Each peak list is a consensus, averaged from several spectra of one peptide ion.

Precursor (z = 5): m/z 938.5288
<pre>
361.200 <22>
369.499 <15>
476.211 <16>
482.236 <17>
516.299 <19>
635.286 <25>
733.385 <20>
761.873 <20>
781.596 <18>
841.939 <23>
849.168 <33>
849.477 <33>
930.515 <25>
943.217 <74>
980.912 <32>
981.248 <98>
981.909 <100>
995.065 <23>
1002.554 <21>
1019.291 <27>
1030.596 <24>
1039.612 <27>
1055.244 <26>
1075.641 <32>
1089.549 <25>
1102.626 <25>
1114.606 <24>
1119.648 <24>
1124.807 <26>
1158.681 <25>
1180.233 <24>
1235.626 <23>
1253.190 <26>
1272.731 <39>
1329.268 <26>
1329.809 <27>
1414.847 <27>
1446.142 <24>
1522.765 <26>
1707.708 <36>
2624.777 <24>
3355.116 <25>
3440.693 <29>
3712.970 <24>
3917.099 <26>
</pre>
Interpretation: FGPFGEPVTVGFVMGLIIGILAGYDVKGVLQLAVKTAAVMLLMPR
Confidence in the match: fairly high
Not ruled out: n/a
Mods: none; Monoisotopic mass: 4687.6076 Da; Order taken from the database: F1-E6, P7-F12, V13-G15, G19-I20, A22-A33, V34-K35, T36-A37, A38-L41, L42-R45
Fragment assignments: 516.299 = y4 | 930.515 = y8 | 1102.626 = y10 | 1329.809 = y12 | 1272.731 = y24^2 | 1329.268 = y25^2 | 943.217 = y27^3 | 980.912 = y28^3 | 635.286 = b6 | 1235.626 = b12 | 1522.765 = b15 | 981.248 = y28^3 iso1

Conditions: Source organism: Escherichia coli. Fragmentation used: HCD.